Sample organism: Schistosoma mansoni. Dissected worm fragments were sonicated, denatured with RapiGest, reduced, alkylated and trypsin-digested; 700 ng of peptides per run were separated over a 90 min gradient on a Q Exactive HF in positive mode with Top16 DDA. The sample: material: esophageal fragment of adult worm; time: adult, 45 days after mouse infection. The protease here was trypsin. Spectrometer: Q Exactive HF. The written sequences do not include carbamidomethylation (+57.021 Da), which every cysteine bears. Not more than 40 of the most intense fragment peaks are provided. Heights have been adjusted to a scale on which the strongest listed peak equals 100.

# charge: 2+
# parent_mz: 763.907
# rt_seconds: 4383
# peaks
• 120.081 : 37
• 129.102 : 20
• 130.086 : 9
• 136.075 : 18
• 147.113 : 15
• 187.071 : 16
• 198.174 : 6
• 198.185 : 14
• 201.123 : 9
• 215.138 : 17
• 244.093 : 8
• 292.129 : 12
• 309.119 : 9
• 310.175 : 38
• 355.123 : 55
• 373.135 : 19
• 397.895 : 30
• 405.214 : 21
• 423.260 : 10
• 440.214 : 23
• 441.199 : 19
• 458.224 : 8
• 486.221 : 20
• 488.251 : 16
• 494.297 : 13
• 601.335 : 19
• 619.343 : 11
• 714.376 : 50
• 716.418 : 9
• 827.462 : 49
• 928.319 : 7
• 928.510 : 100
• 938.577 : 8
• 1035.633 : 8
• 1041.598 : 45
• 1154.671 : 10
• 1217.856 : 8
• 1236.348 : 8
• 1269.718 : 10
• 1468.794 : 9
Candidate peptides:
  EGADLLTIGYAIYK	0.99
Mods: none
Formula: C71H111N15O22
Matched intensity: 69%
Bond coverage: 11 of 13
Stretches of unproven order: E1-G2, G9-Y10
Marked peaks:
- 129.102: y1-H2O
- 130.086: y1-NH3
- 136.075: imm. Y
- 147.113: y1
- 187.071: b2
- 215.138: internal-LT
- 244.093: internal-GAD
- 292.129: internal-GYA
- 310.175: y2
- 355.123: b4-H2O
- 373.135: b4
- 405.214: internal-IGYA
- 423.260: y3
- 458.224: a5
- 486.221: b5
- 494.297: y4
- 714.376: y6
- 827.462: y7
- 928.510: y8
- 1041.598: y9
- 1154.671: y10
- 1269.718: y11